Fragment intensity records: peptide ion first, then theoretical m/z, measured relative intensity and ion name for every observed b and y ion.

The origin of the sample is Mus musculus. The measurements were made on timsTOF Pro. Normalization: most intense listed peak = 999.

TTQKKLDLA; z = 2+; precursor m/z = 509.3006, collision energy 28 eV
559.345 (int. 691) = y5
587.351 (int. 247) = b5
687.440 (int. 999) = y6
700.435 (int. 469) = b6
815.462 (int. 814) = b7
815.499 (int. 913) = y7

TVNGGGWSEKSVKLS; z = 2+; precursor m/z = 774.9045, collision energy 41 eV
315.166 (int. 986) = b3
347.229 (int. 544) = y3
429.209 (int. 519) = b5
446.297 (int. 480) = y4
486.231 (int. 569) = b6
533.329 (int. 948) = y5
661.424 (int. 999) = y6
672.310 (int. 822) = b7
759.342 (int. 506) = b8
790.467 (int. 493) = y7
877.499 (int. 266) = y8
888.385 (int. 278) = b9
1016.480 (int. 632) = b10
1063.578 (int. 266) = y9
1103.512 (int. 114) = b11

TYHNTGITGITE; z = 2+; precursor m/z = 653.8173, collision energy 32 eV
402.177 (int. 341) = b3
516.220 (int. 376) = b4
520.261 (int. 705) = y5
617.268 (int. 999) = b5
674.289 (int. 364) = b6
787.373 (int. 529) = b7
888.421 (int. 976) = b8
945.442 (int. 235) = b9
1058.526 (int. 306) = b10

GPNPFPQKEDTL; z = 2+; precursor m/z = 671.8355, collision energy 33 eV
348.177 (int. 184) = y3
366.177 (int. 168) = b4
477.219 (int. 80) = y4
513.246 (int. 650) = b5
605.314 (int. 415) = y5
610.298 (int. 110) = b6
733.373 (int. 202) = y6
738.357 (int. 145) = b7
830.425 (int. 999) = y7
866.452 (int. 121) = b8
977.494 (int. 72) = y8
995.495 (int. 170) = b9
1074.547 (int. 558) = y9

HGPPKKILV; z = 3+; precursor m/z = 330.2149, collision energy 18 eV
323.195 (int. 609) = b6²⁺
344.254 (int. 299) = y3
379.737 (int. 962) = b7²⁺
389.193 (int. 211) = b4
397.779 (int. 239) = y7²⁺
426.289 (int. 185) = y8²⁺
436.279 (int. 999) = b8²⁺
472.349 (int. 195) = y4
517.288 (int. 479) = b5
600.444 (int. 104) = y5
645.383 (int. 310) = b6
697.497 (int. 133) = y6
758.467 (int. 385) = b7

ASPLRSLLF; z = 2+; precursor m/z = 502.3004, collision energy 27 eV
479.286 (int. 104) = y4
525.314 (int. 183) = b5
612.346 (int. 108) = b6
635.388 (int. 225) = y5
725.430 (int. 589) = b7
748.472 (int. 243) = y6
838.515 (int. 493) = b8
845.524 (int. 999) = y7
932.556 (int. 170) = y8

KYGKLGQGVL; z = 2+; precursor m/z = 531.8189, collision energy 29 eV
349.187 (int. 342) = b3
473.272 (int. 266) = y5
477.282 (int. 457) = b4
586.356 (int. 304) = y6
590.366 (int. 209) = b5
647.388 (int. 542) = b6
714.451 (int. 628) = y7
771.472 (int. 552) = y8
775.446 (int. 999) = b7
832.468 (int. 438) = b8
931.536 (int. 342) = b9
934.536 (int. 685) = y9

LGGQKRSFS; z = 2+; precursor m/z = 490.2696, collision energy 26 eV
356.193 (int. 999) = b4
496.251 (int. 894) = y4
624.346 (int. 999) = y5
640.389 (int. 276) = b6
727.421 (int. 789) = b7
752.405 (int. 723) = y6
809.426 (int. 631) = y7
866.448 (int. 841) = y8
874.489 (int. 565) = b8

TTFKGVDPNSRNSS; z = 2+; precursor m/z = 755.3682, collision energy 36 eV
478.266 (int. 841) = b4
535.287 (int. 484) = b5
550.258 (int. 568) = y5
634.356 (int. 473) = b6
749.383 (int. 915) = b7
761.354 (int. 999) = y7
876.381 (int. 484) = y8
975.449 (int. 242) = y9
1032.470 (int. 515) = y10
1047.510 (int. 358) = b10

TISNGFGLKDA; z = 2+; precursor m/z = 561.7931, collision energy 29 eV
302.171 (int. 469) = b3
333.177 (int. 469) = y3
446.261 (int. 591) = y4
473.235 (int. 400) = b5
503.282 (int. 617) = y5
620.304 (int. 295) = b6
650.351 (int. 391) = y6
707.372 (int. 382) = y7
790.409 (int. 660) = b8
821.415 (int. 539) = y8
908.447 (int. 999) = y9
918.504 (int. 513) = b9
1021.531 (int. 78) = y10

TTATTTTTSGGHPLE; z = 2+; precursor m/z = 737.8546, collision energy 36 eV
358.197 (int. 263) = y3
375.187 (int. 536) = b4
609.299 (int. 473) = y6
678.330 (int. 473) = b7
696.331 (int. 999) = y7
797.379 (int. 400) = y8
898.427 (int. 757) = y9
999.474 (int. 852) = y10
1100.522 (int. 200) = y11

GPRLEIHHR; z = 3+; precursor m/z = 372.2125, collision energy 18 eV
311.183 (int. 223) = b3
312.178 (int. 402) = y2
346.185 (int. 321) = y5²⁺
402.230 (int. 999) = b7²⁺
402.727 (int. 520) = y6²⁺
424.267 (int. 272) = b4
449.237 (int. 930) = y3
470.759 (int. 280) = b8²⁺
480.778 (int. 410) = y7²⁺
529.304 (int. 272) = y8²⁺
553.309 (int. 702) = b5
562.321 (int. 244) = y4
666.393 (int. 459) = b6
691.363 (int. 292) = y5
803.452 (int. 528) = b7
804.448 (int. 240) = y6